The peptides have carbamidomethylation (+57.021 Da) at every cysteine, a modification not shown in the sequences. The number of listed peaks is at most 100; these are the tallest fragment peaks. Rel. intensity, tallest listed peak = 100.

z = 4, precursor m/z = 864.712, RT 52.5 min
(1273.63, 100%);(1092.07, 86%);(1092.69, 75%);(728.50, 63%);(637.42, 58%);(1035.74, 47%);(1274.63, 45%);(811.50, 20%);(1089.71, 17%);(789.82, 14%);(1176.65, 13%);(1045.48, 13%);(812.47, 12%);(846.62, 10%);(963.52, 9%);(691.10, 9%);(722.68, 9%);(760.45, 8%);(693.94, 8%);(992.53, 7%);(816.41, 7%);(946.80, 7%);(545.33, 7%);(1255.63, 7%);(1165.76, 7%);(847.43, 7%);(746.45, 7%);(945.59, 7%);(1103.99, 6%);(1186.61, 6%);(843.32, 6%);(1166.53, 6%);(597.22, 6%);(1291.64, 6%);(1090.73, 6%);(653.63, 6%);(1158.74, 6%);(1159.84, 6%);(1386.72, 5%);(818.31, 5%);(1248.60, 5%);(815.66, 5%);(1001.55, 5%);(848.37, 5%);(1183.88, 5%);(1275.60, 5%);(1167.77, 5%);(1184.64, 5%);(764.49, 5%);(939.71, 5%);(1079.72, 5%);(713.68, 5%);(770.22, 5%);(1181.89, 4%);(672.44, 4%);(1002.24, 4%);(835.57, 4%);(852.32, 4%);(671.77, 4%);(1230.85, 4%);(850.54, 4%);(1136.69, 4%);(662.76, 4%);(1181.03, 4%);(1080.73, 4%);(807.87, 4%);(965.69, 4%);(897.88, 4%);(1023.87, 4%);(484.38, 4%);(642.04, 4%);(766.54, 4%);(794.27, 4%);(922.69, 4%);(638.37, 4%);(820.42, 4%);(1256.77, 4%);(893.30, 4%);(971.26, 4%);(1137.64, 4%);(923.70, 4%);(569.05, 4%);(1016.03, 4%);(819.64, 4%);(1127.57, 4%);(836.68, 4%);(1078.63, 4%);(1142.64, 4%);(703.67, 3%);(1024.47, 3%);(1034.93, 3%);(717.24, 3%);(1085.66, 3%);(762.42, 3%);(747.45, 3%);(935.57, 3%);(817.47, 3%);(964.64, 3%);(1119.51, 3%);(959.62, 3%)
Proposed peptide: TAHIPEDAKDRIPGIVPMQIPSPEVFEDLIK
Reliability: 0.99
Chemical formula: C156H251N39O47S | Theoretical neutral mass: 3454.8170 Da | Matched intensity: 53% | Bond coverage: 7 of 30 | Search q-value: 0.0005 | Protein match: Retinol-binding protein 3 (Rbp3, G3V8Q4) | Residues: 998-1028 | Organism: Rattus norvegicus
Peak labels:
637.42 → y11 2+
691.10 → b19 3+
722.68 → b20-H2O 3+ or b13 2+
728.50 → b20 3+
789.82 → b22 3+
846.62 → y7-NH3
847.43 → y7-NH3 isotope
963.52 → b9
964.64 → b9 isotope
992.53 → y8
1035.74 → b19 2+
1078.63 → b10
1089.71 → y9
1090.73 → y9 isotope
1092.07 → b20 2+
1176.65 → y10
1255.63 → y11-H2O
1256.77 → y11-H2O isotope
1273.63 → y11
1274.63 → y11 isotope
1386.72 → y12

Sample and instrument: The sample originates from Rattus norvegicus. Experimental condition: strain: Brown Norway; material: retina. The proteins were cleaved with trypsin. Instrument = LTQ Orbitrap Velos. Fragment tolerance: 0.5 m/z.